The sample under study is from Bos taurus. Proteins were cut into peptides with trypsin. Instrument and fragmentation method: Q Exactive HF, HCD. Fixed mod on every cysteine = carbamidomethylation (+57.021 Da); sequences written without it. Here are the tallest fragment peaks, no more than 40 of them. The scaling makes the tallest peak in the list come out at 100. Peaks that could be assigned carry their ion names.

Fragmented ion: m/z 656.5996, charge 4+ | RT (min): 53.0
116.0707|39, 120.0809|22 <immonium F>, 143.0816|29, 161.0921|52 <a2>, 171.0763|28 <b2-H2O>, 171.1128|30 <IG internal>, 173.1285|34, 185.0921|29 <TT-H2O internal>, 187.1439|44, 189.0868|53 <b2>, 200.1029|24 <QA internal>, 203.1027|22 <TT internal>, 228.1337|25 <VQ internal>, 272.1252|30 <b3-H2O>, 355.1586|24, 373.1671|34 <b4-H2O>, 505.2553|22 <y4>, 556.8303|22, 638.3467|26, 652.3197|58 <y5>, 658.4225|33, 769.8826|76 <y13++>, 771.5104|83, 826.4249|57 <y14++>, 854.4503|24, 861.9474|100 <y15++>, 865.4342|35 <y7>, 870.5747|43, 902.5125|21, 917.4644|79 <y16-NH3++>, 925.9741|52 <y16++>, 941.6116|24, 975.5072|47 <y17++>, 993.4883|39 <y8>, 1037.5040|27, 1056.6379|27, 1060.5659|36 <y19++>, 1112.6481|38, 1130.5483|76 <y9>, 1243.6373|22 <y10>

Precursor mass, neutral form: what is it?
2622.369 Da, which is the difference m/z − 1.00728 multiplied by 4.

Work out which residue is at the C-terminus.
Arginine, symbol R.

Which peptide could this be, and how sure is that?
STTTIGLVQALGTHLHQNVFACVR (0.99)